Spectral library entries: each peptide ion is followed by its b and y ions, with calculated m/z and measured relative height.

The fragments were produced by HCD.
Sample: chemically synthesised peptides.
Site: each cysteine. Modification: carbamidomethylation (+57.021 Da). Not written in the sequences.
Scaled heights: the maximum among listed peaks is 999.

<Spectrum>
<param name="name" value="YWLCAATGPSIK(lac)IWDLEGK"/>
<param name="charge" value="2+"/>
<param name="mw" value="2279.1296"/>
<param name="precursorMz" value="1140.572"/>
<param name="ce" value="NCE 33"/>
<msms>
<pt moz="147.113" intensity="93" assignment="y1"/>
<pt moz="204.134" intensity="234" assignment="y2"/>
<pt moz="333.177" intensity="113" assignment="y3"/>
<pt moz="350.150" intensity="999" assignment="b2"/>
<pt moz="446.261" intensity="217" assignment="y4"/>
<pt moz="463.234" intensity="243" assignment="b3"/>
<pt moz="561.288" intensity="244" assignment="y5"/>
<pt moz="747.367" intensity="656" assignment="y6"/>
<pt moz="860.451" intensity="316" assignment="y7"/>
<pt moz="923.408" intensity="55" assignment="b8"/>
<pt moz="1060.567" intensity="317" assignment="y8"/>
<pt moz="1173.651" intensity="73" assignment="y9"/>
<pt moz="1357.736" intensity="338" assignment="y11"/>
<pt moz="1414.758" intensity="399" assignment="y12"/>
<pt moz="1515.805" intensity="260" assignment="y13"/>
<pt moz="1586.842" intensity="152" assignment="y14"/>
<pt moz="1657.880" intensity="112" assignment="y15"/>
</msms>
</Spectrum>

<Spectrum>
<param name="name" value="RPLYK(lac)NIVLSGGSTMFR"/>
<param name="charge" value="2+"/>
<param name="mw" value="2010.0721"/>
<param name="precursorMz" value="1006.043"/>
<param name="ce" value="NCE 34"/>
<msms>
<pt moz="175.119" intensity="999" assignment="y1"/>
<pt moz="322.187" intensity="99" assignment="y2"/>
<pt moz="528.814" intensity="77" assignment="b8^2"/>
<pt moz="530.309" intensity="85" assignment="b4"/>
<pt moz="628.872" intensity="72" assignment="b10^2"/>
<pt moz="685.893" intensity="55" assignment="b12^2"/>
<pt moz="730.425" intensity="63" assignment="b5"/>
<pt moz="755.350" intensity="120" assignment="y7"/>
<pt moz="842.383" intensity="160" assignment="y8"/>
<pt moz="844.468" intensity="75" assignment="b6"/>
<pt moz="955.467" intensity="248" assignment="y9"/>
<pt moz="957.552" intensity="137" assignment="b7"/>
<pt moz="1054.535" intensity="232" assignment="y10"/>
<pt moz="1056.620" intensity="383" assignment="b8"/>
<pt moz="1167.619" intensity="84" assignment="y11"/>
<pt moz="1169.704" intensity="362" assignment="b9"/>
<pt moz="1256.736" intensity="125" assignment="b10"/>
<pt moz="1281.662" intensity="235" assignment="y12"/>
<pt moz="1370.779" intensity="84" assignment="b12"/>
<pt moz="1457.811" intensity="92" assignment="b13"/>
<pt moz="1481.778" intensity="176" assignment="y13"/>
<pt moz="1558.859" intensity="99" assignment="b14"/>
<pt moz="1644.841" intensity="178" assignment="y14"/>
<pt moz="1689.899" intensity="115" assignment="b15"/>
<pt moz="1757.925" intensity="71" assignment="y15"/>
<pt moz="1836.968" intensity="172" assignment="b16"/>
<pt moz="1854.978" intensity="442" assignment="y16"/>
</msms>
</Spectrum>

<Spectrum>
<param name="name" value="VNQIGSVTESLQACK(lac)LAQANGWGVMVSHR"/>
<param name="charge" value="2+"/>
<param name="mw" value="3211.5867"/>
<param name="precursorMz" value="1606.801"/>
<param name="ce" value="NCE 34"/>
<msms>
<pt moz="175.119" intensity="606" assignment="y1"/>
<pt moz="214.119" intensity="235" assignment="b2"/>
<pt moz="312.178" intensity="300" assignment="y2"/>
<pt moz="342.177" intensity="999" assignment="b3"/>
<pt moz="399.210" intensity="867" assignment="y3"/>
<pt moz="455.261" intensity="199" assignment="b4"/>
<pt moz="498.278" intensity="322" assignment="y4"/>
<pt moz="512.283" intensity="57" assignment="b5"/>
<pt moz="599.315" intensity="136" assignment="b6"/>
<pt moz="629.319" intensity="666" assignment="y5"/>
<pt moz="728.387" intensity="150" assignment="y6"/>
<pt moz="785.409" intensity="856" assignment="y7"/>
<pt moz="971.488" intensity="262" assignment="y8"/>
<pt moz="1028.509" intensity="567" assignment="y9"/>
<pt moz="1142.552" intensity="636" assignment="y10"/>
<pt moz="1213.589" intensity="731" assignment="y11"/>
<pt moz="1243.111" intensity="485" assignment="b23^2"/>
<pt moz="1341.648" intensity="570" assignment="y12"/>
<pt moz="1412.685" intensity="606" assignment="y13"/>
<pt moz="1525.769" intensity="406" assignment="y14"/>
<pt moz="1725.885" intensity="181" assignment="y15"/>
</msms>
</Spectrum>

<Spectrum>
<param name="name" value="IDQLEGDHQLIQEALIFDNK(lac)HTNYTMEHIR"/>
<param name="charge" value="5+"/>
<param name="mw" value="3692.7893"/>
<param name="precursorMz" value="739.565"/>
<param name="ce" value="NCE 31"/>
<msms>
<pt moz="175.119" intensity="542" assignment="y1"/>
<pt moz="213.135" intensity="55" assignment="y3^2"/>
<pt moz="229.118" intensity="295" assignment="b2"/>
<pt moz="229.120" intensity="295" assignment="y5^3"/>
<pt moz="277.656" intensity="25" assignment="y4^2"/>
<pt moz="288.203" intensity="150" assignment="y2"/>
<pt moz="317.157" intensity="10" assignment="y7^3"/>
<pt moz="357.177" intensity="449" assignment="b3"/>
<pt moz="393.700" intensity="18" assignment="y6^2"/>
<pt moz="425.262" intensity="192" assignment="y3"/>
<pt moz="470.261" intensity="73" assignment="b4"/>
<pt moz="475.232" intensity="35" assignment="y7^2"/>
<pt moz="501.245" intensity="100" assignment="y11^3"/>
<pt moz="518.738" intensity="93" assignment="b9^2"/>
<pt moz="539.260" intensity="21" assignment="y12^3"/>
<pt moz="554.305" intensity="105" assignment="y4"/>
<pt moz="575.280" intensity="116" assignment="b10^2"/>
<pt moz="582.777" intensity="81" assignment="y9^2"/>
<pt moz="599.304" intensity="116" assignment="b5"/>
<pt moz="626.625" intensity="103" assignment="y14^3"/>
<pt moz="631.822" intensity="52" assignment="b11^2"/>
<pt moz="651.306" intensity="175" assignment="y10^2"/>
<pt moz="656.325" intensity="9" assignment="b6"/>
<pt moz="664.320" intensity="218" assignment="y15^3"/>
<pt moz="685.345" intensity="131" assignment="y5"/>
<pt moz="695.852" intensity="221" assignment="b12^2"/>
<pt moz="751.364" intensity="156" assignment="y11^2"/>
<pt moz="760.373" intensity="371" assignment="b13^2"/>
<pt moz="786.393" intensity="175" assignment="y6"/>
<pt moz="795.892" intensity="124" assignment="b14^2"/>
<pt moz="798.404" intensity="29" assignment="b20^3"/>
<pt moz="808.386" intensity="223" assignment="y12^2"/>
<pt moz="865.899" intensity="390" assignment="y13^2"/>
<pt moz="908.411" intensity="24" assignment="b8"/>
<pt moz="908.976" intensity="35" assignment="b16^2"/>
<pt moz="939.434" intensity="999" assignment="y14^2"/>
<pt moz="949.456" intensity="110" assignment="y7"/>
<pt moz="995.976" intensity="582" assignment="y15^2"/>
<pt moz="1013.498" intensity="50" assignment="y24^3"/>
<pt moz="1032.505" intensity="61" assignment="y25^3"/>
<pt moz="1036.469" intensity="268" assignment="b9"/>
<pt moz="1047.505" intensity="20" assignment="b26^3"/>
<pt moz="1052.518" intensity="311" assignment="y16^2"/>
<pt moz="1075.519" intensity="18" assignment="y26^3"/>
<pt moz="1088.036" intensity="60" assignment="y17^2"/>
<pt moz="1149.553" intensity="206" assignment="b10"/>
<pt moz="1164.547" intensity="203" assignment="y9"/>
<pt moz="1216.587" intensity="20" assignment="y19^2"/>
<pt moz="1262.638" intensity="136" assignment="b11"/>
<pt moz="1265.632" intensity="5" assignment="b21^2"/>
<pt moz="1273.129" intensity="16" assignment="y20^2"/>
<pt moz="1301.606" intensity="112" assignment="y10"/>
<pt moz="1519.739" intensity="18" assignment="b13"/>
<pt moz="1519.743" intensity="18" assignment="y24^2"/>
</msms>
</Spectrum>

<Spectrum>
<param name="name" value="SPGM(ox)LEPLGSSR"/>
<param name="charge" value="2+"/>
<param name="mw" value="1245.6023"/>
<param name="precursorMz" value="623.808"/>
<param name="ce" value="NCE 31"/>
<msms>
<pt moz="175.119" intensity="142" assignment="y1"/>
<pt moz="185.092" intensity="136" assignment="b2"/>
<pt moz="242.114" intensity="169" assignment="b3"/>
<pt moz="262.151" intensity="56" assignment="y2"/>
<pt moz="308.674" intensity="23" assignment="y6^2"/>
<pt moz="373.196" intensity="13" assignment="y7^2"/>
<pt moz="389.149" intensity="147" assignment="b4"/>
<pt moz="406.204" intensity="101" assignment="y4"/>
<pt moz="502.233" intensity="82" assignment="b5"/>
<pt moz="503.255" intensity="36" assignment="y9^2"/>
<pt moz="519.289" intensity="50" assignment="y5"/>
<pt moz="580.292" intensity="245" assignment="y11^2"/>
<pt moz="616.341" intensity="999" assignment="y6"/>
<pt moz="631.276" intensity="81" assignment="b6"/>
<pt moz="745.384" intensity="343" assignment="y7"/>
<pt moz="858.468" intensity="284" assignment="y8"/>
<pt moz="898.434" intensity="5" assignment="b9"/>
<pt moz="985.466" intensity="2" assignment="b10"/>
<pt moz="1005.503" intensity="51" assignment="y9"/>
<pt moz="1062.525" intensity="140" assignment="y10"/>
<pt moz="1159.578" intensity="1" assignment="y11"/>
</msms>
</Spectrum>

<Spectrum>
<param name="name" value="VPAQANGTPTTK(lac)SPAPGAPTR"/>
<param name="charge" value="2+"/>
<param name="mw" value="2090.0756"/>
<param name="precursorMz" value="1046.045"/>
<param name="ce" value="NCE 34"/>
<msms>
<pt moz="175.119" intensity="68" assignment="y1"/>
<pt moz="197.128" intensity="93" assignment="b2"/>
<pt moz="268.166" intensity="65" assignment="b3"/>
<pt moz="373.219" intensity="103" assignment="y3"/>
<pt moz="396.224" intensity="141" assignment="b4"/>
<pt moz="467.261" intensity="74" assignment="b5"/>
<pt moz="501.278" intensity="33" assignment="y5"/>
<pt moz="581.304" intensity="95" assignment="b6"/>
<pt moz="598.331" intensity="350" assignment="y6"/>
<pt moz="638.326" intensity="34" assignment="b7"/>
<pt moz="676.862" intensity="30" assignment="y13^2"/>
<pt moz="739.373" intensity="51" assignment="b8"/>
<pt moz="766.421" intensity="294" assignment="y8"/>
<pt moz="853.453" intensity="246" assignment="y9"/>
<pt moz="1053.569" intensity="94" assignment="y10"/>
<pt moz="1154.616" intensity="67" assignment="y11"/>
<pt moz="1255.664" intensity="57" assignment="y12"/>
<pt moz="1352.717" intensity="999" assignment="y13"/>
<pt moz="1453.765" intensity="58" assignment="y14"/>
<pt moz="1510.786" intensity="198" assignment="y15"/>
<pt moz="1624.829" intensity="168" assignment="y16"/>
<pt moz="1695.866" intensity="109" assignment="y17"/>
<pt moz="1894.962" intensity="34" assignment="y19"/>
</msms>
</Spectrum>

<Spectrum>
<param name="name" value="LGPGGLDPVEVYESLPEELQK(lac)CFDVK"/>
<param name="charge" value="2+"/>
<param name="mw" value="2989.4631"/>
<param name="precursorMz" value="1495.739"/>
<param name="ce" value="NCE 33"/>
<msms>
<pt moz="147.113" intensity="202" assignment="y1"/>
<pt moz="246.181" intensity="517" assignment="y2"/>
<pt moz="325.187" intensity="362" assignment="b4"/>
<pt moz="361.208" intensity="171" assignment="y3"/>
<pt moz="382.208" intensity="541" assignment="b5"/>
<pt moz="495.293" intensity="453" assignment="b6"/>
<pt moz="508.277" intensity="413" assignment="y4"/>
<pt moz="610.320" intensity="999" assignment="b7"/>
<pt moz="806.441" intensity="256" assignment="b9"/>
<pt moz="935.483" intensity="355" assignment="b10"/>
<pt moz="1034.552" intensity="289" assignment="b11"/>
<pt moz="1197.615" intensity="103" assignment="b12"/>
</msms>
</Spectrum>